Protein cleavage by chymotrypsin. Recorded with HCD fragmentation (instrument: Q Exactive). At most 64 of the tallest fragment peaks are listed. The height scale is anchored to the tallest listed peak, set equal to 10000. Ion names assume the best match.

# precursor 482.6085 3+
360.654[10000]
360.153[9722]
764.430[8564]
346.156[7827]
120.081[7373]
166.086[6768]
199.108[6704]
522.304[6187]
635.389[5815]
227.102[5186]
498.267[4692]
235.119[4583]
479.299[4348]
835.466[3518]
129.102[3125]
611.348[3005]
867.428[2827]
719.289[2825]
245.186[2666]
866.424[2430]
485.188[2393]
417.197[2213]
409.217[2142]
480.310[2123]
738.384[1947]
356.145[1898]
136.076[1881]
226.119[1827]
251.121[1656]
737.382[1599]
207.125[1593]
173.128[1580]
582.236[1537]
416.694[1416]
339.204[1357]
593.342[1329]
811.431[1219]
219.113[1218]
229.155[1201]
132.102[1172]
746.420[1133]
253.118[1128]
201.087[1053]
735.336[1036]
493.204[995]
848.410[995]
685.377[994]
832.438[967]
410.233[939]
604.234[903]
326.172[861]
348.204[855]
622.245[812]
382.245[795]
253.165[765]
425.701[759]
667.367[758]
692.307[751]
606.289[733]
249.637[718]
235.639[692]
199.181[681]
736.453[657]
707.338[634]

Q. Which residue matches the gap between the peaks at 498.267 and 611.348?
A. The gap comes to 113.081. The residue that fits is leucine or isoleucine (L/I), residue mass 113.084.

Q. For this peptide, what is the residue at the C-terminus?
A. F, that is, phenylalanine.

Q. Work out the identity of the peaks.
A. 764.430 (y6); 120.081 (immonium F); 166.086 (y1); 522.304 (y4); 635.389 (y5); 498.267 (b5); 835.466 (y7); 611.348 (b6); 409.217 (y3); 339.204 (PQI internal); 593.342 (b6-H2O); 811.431 (b8); 746.420 (y6-H2O); 253.118 (y2); 249.637 (b5++)

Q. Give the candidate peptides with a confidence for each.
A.
#1 GSKPQIAEIIRSF	almost certain

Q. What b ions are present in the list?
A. b5, b6 and b8.